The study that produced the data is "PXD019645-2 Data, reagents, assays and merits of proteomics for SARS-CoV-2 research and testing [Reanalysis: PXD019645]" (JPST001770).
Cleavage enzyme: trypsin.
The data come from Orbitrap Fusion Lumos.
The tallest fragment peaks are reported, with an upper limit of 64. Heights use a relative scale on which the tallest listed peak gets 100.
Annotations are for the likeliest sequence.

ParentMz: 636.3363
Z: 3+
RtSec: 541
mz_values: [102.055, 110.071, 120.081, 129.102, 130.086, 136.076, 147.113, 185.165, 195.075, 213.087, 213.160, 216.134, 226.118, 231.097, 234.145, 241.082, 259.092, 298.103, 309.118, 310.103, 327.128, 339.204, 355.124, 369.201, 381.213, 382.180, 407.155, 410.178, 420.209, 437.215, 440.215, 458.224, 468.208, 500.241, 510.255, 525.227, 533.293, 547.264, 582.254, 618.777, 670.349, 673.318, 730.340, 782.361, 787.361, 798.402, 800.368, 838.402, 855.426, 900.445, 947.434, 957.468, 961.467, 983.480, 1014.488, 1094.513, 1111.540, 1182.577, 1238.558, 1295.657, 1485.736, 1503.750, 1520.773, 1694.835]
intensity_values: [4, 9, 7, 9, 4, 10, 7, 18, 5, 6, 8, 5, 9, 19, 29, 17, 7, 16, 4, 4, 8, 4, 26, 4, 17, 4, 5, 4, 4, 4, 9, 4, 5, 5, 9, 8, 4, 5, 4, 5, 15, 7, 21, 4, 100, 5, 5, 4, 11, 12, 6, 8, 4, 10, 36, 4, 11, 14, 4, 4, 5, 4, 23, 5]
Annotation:
369.201 y3+ +GHR
500.241 y4+ +M
670.349 y6+ +GL
798.402 y7+ +Q
855.426 y8+ +G
983.480 y9+ +Q
1111.540 y10+ +Q
1182.577 y11+ +A
1295.657 y12+ +L
1520.773 y14+ +PQ
1694.835 y16+ +SS
213.160 b2+ +VL
838.402 y8-NH3+
1094.513 y10-NH3+
1503.750 y14-NH3+
185.165 a2+
339.204 PQL internal
110.071 imm. H
Shortlist:
1. VLSSPQLAQQGQGLMGHR, probability 99%
Elemental formula: C80H135N27O25S
Calculated mass: 1905.9843 Da
Cleavages seen: 11 of 17